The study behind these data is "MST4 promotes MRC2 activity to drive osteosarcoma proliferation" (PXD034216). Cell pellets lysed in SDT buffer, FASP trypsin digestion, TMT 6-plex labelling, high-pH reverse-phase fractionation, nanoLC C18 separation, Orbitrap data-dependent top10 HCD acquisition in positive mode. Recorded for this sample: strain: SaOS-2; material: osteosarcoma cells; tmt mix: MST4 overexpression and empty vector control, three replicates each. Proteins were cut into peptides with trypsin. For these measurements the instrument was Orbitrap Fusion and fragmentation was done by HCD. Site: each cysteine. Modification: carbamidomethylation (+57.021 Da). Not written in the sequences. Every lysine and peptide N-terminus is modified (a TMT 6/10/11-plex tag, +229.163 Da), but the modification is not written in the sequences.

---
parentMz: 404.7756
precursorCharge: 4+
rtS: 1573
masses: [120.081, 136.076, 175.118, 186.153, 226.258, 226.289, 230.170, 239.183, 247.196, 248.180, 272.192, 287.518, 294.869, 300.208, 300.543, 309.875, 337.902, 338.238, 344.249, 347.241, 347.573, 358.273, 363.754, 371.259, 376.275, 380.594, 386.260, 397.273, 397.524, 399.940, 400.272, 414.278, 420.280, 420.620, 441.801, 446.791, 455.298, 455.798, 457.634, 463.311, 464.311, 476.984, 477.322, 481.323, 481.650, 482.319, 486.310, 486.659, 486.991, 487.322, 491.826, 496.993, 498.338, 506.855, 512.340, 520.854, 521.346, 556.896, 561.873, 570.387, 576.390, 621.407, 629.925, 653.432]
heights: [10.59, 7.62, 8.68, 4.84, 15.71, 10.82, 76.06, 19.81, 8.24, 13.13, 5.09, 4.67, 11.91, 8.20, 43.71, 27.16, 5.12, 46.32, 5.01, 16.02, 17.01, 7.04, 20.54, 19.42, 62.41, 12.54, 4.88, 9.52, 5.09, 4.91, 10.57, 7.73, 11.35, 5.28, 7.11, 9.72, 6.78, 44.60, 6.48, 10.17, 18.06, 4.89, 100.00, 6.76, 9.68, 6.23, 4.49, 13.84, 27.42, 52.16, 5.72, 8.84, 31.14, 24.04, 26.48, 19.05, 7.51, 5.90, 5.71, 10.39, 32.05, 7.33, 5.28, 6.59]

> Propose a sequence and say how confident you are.
RKPSIVTK, 0.85

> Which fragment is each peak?
y1 (376.275), y2 (477.322), y3 (576.390), b4^2+ (464.311), b4^3+ (309.875), b5^2+ (520.854), b5^3+ (347.573), b6^2+ (570.387), b6^3+ (380.594), b7^3+ (414.278), b2-NH3^2+ (363.754), b4-H2O^2+ (455.298), b4-NH3^2+ (455.798), b5-NH3^2+ (512.340), b6-NH3^2+ (561.873), a1 (358.273), precursor-H2O^4+ (400.272), cleaved tag (230.170)